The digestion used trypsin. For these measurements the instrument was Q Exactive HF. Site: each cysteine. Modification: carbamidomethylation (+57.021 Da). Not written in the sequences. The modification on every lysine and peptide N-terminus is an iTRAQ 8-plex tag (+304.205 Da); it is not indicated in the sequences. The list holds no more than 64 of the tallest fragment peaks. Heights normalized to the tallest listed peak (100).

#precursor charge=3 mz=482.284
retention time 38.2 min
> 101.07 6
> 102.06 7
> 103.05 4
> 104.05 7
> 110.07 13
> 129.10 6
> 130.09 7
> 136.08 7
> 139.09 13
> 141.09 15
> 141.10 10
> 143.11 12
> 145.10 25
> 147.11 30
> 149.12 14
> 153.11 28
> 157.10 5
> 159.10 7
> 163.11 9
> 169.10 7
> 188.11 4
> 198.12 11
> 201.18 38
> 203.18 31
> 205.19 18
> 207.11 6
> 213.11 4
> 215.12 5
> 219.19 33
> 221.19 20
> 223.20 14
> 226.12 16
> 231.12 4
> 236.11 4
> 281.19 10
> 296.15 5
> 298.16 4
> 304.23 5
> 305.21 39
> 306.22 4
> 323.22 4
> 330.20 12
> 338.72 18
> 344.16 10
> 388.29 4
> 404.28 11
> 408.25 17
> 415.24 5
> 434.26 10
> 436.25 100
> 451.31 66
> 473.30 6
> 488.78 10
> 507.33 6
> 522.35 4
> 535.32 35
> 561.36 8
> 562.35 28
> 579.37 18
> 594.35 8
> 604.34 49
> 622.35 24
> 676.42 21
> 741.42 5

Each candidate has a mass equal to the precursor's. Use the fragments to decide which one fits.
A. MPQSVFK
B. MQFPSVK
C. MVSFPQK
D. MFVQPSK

Answer: C
The b and y ions that match come to 2 for A, 2 for B, 7 for C and 2 for D.

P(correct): 95%
Peak labels:
m/z 436.25: b1
m/z 451.31: y1
m/z 604.34: b3-H2O
m/z 305.21: whole tag
m/z 535.32: b2
m/z 562.35: y2-NH3
m/z 622.35: b3
m/z 676.42: y3
m/z 579.37: y2
m/z 338.72: y3++
m/z 408.25: a1
m/z 330.20: y3-NH3++
m/z 594.35: a3
m/z 561.36: y2-H2O
m/z 104.05: immonium M
m/z 507.33: a2
m/z 101.07: immonium Q